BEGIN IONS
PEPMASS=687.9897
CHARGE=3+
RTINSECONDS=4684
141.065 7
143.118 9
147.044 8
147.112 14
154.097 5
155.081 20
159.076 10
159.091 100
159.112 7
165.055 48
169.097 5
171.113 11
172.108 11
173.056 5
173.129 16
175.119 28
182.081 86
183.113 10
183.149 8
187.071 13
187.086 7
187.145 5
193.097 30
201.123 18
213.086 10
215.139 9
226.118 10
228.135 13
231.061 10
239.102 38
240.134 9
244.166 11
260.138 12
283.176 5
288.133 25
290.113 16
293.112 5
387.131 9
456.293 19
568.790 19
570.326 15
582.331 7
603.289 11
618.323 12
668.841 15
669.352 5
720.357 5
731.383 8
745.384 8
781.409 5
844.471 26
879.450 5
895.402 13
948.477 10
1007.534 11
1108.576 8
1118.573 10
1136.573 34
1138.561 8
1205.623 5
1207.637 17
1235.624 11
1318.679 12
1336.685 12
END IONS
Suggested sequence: IKARYPDYEVTWADDGY (fairly confident)
Modified residues: none
Molecular formula: C95H132N22O30
Share of listed intensity explained: 42%
Cleavages seen: 7 of 16
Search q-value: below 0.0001
Taxon: Equus caballus
Peak annotations: 182.08 y1+ | 239.10 y2+ | 844.47 b7+ | 1007.53 b8+ | 1136.57 b9+ | 568.79 b9++ | 1235.62 b10+ | 618.32 b10++ | 1336.69 b11+ | 668.84 b11++ | 1118.57 b9-H2O+ | 1318.68 b11-H2O+ | 1108.58 a9+ | 1207.64 a10+ | 159.09 immonium W

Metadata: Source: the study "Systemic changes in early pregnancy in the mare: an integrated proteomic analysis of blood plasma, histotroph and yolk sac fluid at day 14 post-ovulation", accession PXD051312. The sample comes from Equus caballus. Protein cleavage by trypsin. Frag. method: HCD.